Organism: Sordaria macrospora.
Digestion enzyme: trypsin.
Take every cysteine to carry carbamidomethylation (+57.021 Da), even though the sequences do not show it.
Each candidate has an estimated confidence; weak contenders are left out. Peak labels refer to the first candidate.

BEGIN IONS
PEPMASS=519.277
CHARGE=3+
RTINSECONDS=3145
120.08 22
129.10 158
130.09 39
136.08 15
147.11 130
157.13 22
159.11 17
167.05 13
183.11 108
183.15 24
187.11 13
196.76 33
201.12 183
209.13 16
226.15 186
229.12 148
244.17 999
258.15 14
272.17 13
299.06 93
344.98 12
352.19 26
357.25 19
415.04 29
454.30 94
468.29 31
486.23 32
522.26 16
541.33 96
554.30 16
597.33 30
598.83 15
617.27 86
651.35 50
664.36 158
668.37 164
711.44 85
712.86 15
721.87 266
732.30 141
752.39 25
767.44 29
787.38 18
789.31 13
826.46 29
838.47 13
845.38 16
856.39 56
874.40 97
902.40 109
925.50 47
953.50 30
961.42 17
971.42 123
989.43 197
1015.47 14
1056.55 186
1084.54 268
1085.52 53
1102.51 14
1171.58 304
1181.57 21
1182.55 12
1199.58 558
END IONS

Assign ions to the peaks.
y(1) at 147.11; y(2) at 244.17; y(3) at 357.25; y(4) at 454.30; y(5) at 541.33; y(7) at 711.44; y(8) at 826.46; y(11)++ at 598.83; y(12)++ at 664.36; y(13)++ at 721.87; b(2) at 229.12; b(7) at 845.38; b(8) at 902.40; b(9) at 1015.47; b(10) at 1102.51; b(11) at 1199.58; y(1)-H2O at 129.10; y(1)-NH3 at 130.09; y(2)-H2O at 226.15; y(13)-H2O++ at 712.86; b(11)-H2O at 1181.57; b(11)-NH3 at 1182.55; a(2) at 201.12; a(8) at 874.40; a(11) at 1171.58; int GLS at 258.15; int DRVD at 486.23

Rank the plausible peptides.
IDMDRVDGLSPLPK (confident)

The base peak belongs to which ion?
mz=244.17; ion=y(2); description=the last 2 residues (PK), charge 1+

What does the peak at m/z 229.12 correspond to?
m/z: 229.12 | Ion: b(2) | Description: the first 2 residues (ID), charge 1+

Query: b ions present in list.
b2, b7, b8, b9, b10 and b11.